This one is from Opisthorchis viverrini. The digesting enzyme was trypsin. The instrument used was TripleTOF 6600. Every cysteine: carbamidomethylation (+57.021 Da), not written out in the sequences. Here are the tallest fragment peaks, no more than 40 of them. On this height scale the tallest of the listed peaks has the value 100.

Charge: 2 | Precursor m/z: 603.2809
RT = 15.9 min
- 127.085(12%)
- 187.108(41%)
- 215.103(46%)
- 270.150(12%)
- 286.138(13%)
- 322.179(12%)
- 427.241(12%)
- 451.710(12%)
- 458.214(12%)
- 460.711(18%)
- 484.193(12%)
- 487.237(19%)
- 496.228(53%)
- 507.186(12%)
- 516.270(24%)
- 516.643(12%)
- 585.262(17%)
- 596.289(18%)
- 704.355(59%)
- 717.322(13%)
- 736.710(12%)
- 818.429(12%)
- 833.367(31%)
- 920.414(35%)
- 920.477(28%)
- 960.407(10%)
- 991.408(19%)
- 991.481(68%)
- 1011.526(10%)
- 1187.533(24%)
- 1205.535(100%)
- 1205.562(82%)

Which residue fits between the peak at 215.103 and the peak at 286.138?
Observed difference: 71.035. Matching residue: alanine (A). Residue mass: 71.037.

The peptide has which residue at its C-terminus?
Residue: arginine (R).

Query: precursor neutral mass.
1204.547 Da. Working: subtract the proton mass 1.00728 from the m/z, then multiply by 2.

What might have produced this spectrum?
DVASETSGHFR
P(correct): 99%
Other possibilities: n/a

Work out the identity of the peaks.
[(1205.535, "p"), (991.481, "y9"), (704.355, "y6"), (496.228, "y9^2"), (215.103, "b2"), (187.108, "a2"), (920.414, "y8"), (833.367, "y7"), (516.270, "y4"), (487.237, "y9-H2O^2"), (460.711, "y8^2"), (585.262, "b6-H2O"), (286.138, "b3"), (451.710, "y8-H2O^2"), (322.179, "y2"), (484.193, "b5-H2O")]

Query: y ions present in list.
y2, y4, y6, y7, y8 and y9.

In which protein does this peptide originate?
Annexin (T265_12643, A0A075AJG1), residues 325 to 335.